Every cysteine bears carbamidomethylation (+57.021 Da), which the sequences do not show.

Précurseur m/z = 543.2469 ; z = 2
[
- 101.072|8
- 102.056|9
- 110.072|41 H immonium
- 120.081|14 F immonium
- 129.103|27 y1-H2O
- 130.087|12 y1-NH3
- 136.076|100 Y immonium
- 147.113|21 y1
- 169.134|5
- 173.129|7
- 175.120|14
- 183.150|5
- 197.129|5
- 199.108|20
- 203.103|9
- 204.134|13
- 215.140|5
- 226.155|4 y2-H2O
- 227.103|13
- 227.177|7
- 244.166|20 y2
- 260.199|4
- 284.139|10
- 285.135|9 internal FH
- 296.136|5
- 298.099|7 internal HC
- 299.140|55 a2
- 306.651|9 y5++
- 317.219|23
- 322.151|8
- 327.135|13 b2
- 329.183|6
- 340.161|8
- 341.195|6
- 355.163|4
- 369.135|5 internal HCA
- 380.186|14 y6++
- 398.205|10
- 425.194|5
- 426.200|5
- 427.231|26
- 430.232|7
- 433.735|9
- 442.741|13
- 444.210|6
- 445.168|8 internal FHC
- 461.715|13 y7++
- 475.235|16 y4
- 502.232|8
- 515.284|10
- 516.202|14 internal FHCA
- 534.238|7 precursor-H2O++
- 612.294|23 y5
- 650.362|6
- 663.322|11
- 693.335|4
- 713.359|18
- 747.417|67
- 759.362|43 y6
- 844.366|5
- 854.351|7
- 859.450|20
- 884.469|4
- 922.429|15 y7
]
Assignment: YYFHCAPK
Chance of being right: 99%
Mods: only the fixed ones
Theoretical neutral mass: 1084.4800 Da
Share of listed intensity explained: 53%
Protein: Ubiquitin carboxyl-terminal hydrolase CYLD (LOC420294, A0A8V0Y2H4)
Position in protein: 360-367
Species: Gallus gallus
Order taken from the database: C5-A6

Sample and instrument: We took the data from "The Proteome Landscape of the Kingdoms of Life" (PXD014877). Enzyme used for proteolysis: trypsin. Measured on Q Exactive (HCD).